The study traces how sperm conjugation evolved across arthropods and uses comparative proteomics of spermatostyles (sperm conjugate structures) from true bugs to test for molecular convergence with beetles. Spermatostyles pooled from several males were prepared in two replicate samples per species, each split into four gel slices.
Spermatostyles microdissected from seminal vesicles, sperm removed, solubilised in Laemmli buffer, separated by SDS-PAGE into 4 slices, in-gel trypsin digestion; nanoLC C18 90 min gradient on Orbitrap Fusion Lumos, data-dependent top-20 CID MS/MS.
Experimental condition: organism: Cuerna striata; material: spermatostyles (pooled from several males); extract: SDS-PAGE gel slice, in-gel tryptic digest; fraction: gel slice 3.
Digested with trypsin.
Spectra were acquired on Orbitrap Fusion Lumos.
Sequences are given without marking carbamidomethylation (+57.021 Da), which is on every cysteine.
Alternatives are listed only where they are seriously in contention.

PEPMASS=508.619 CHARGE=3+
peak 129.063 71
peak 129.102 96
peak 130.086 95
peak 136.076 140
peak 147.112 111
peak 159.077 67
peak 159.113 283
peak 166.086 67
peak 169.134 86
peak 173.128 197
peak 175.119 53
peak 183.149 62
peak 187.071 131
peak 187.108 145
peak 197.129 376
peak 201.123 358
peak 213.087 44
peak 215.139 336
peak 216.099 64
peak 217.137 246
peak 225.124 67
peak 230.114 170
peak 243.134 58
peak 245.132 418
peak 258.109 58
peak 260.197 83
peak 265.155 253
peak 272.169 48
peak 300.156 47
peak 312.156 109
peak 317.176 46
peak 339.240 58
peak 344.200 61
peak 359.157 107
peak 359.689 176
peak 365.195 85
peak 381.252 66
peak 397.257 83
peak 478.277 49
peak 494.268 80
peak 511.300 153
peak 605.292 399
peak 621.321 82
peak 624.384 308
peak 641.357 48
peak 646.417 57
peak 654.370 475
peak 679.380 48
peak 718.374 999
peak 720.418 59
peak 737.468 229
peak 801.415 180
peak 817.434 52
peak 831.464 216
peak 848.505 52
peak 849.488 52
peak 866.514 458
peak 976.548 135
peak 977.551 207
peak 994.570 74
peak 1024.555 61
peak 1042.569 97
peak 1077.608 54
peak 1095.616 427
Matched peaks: 129.102 y1-H2O | 130.086 y1-NH3 | 147.112 y1 | 215.139 a2 | 225.124 b2-H2O | 243.134 b2 | 260.197 y2 | 312.156 b3-H2O | 359.157 int TQE | 365.195 int LNH | 397.257 y3 | 478.277 int ILNH | 494.268 y4-NH3 | 511.300 y4 | 624.384 y5 | 641.357 y11 2+ | 737.468 y6 | 848.505 y7-H2O | 849.488 y7-NH3 | 866.514 y7 | 977.551 y8-NH3 | 994.570 y8 | 1077.608 y9-H2O | 1095.616 y9
First choice: EISVTQEILNHIK (confidence 99%)
Chemical formula: C67H114N18O22
Theoretical neutral mass: 1522.8355 Da
Explained intensity: 34%
Bonds covered: 10 of 12